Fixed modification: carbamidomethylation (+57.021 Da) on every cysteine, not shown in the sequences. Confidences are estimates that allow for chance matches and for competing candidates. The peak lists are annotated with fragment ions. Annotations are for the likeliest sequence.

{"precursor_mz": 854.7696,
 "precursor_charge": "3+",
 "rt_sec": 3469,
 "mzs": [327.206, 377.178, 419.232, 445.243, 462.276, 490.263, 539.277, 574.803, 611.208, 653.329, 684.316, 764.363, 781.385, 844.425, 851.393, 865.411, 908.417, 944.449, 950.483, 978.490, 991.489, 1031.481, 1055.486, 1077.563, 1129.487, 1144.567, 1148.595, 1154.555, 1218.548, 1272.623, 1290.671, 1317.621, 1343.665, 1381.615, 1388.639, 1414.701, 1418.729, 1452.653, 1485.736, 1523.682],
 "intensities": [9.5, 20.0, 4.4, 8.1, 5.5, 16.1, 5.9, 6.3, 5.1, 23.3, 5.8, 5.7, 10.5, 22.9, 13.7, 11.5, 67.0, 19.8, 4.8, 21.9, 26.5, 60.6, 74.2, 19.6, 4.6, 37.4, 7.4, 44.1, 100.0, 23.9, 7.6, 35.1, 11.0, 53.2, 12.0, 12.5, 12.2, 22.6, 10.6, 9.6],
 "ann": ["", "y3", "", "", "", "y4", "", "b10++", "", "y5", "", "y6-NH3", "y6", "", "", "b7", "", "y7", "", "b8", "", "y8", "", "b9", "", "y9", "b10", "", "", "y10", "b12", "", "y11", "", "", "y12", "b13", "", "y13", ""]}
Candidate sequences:
#1 LRYTDESLVAAAQLSYQYISDR, high
Chemical formula: C113H176N30O38
Precursor mass error: +4.2 ppm
Intensity explained: 39%
Observed mass: 2561.287 Da
Residues whose order the peaks leave open: L1-S7, S20-R22
Apparently also in the isolation window: ALAAYYFGSEEAM[Oxidation]IR, charge 2, m/z 854.41; its peaks: y7 851.39, y8 908.42, y9 1055.49, y10 1218.55, y11 1381.62, y12 1452.65, y13 1523.68

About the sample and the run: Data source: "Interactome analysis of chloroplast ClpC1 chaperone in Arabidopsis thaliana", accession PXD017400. Species of origin: Arabidopsis thaliana. Sample details: material: rosette leaf, StrepTactin affinity eluate. Proteolysis was carried out with trypsin. Acquired on Q Exactive.